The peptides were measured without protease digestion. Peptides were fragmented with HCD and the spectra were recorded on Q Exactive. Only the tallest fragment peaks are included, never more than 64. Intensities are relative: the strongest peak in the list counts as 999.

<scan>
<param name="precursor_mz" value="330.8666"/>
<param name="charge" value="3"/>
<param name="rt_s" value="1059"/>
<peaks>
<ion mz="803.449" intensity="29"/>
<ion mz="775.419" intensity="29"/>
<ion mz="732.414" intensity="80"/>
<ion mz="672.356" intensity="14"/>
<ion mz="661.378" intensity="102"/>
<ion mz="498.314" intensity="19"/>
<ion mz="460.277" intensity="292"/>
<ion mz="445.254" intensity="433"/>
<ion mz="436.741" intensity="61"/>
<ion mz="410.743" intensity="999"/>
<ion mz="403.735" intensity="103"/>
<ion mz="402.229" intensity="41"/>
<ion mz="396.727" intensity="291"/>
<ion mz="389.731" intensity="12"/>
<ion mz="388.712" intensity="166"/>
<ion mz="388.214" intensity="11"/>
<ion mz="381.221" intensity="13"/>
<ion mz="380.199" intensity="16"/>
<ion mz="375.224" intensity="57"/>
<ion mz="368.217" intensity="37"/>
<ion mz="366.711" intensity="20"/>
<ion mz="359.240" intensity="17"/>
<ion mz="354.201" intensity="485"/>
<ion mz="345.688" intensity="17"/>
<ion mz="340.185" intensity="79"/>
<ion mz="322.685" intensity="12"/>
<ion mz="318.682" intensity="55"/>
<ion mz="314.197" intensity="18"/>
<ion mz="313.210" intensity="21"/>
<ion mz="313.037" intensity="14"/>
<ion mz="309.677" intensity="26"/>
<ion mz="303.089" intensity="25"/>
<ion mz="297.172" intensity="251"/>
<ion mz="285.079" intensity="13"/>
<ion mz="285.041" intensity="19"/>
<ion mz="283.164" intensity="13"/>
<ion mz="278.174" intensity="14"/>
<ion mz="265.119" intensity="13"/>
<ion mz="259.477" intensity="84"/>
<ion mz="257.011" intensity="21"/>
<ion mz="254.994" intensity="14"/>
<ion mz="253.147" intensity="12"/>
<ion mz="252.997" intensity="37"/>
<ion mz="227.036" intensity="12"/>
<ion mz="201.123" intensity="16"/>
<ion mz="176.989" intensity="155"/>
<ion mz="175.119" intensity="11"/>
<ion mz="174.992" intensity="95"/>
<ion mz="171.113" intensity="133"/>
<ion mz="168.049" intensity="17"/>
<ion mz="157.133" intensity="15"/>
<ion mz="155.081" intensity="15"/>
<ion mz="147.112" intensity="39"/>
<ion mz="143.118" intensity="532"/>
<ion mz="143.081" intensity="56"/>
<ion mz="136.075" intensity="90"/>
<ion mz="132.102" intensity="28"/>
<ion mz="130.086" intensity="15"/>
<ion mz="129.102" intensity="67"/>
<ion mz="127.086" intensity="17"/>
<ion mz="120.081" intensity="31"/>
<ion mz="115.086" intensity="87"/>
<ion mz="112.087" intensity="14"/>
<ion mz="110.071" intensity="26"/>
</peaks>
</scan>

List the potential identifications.
- AVAAYRRAL (prob. 99%)

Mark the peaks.
m/z 132.102: y1
m/z 359.240: y3
m/z 375.224: y6++
m/z 410.743: y7++
m/z 460.277: y8++
m/z 171.113: b2
m/z 498.314: y4-NH3
m/z 661.378: y5-NH3
m/z 732.414: y6-NH3
m/z 366.711: y6-NH3++
m/z 803.449: y7-NH3
m/z 402.229: y7-NH3++
m/z 143.118: a2
m/z 115.086: int. AA-CO
m/z 143.081: int. AA
m/z 313.210: int. RR
m/z 112.087: imm(R-NH3)
m/z 136.075: imm(Y)

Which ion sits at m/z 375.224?
The ion at m/z 375.224 is y6++, corresponding to the last 6 residues (AYRRAL), charge 2+.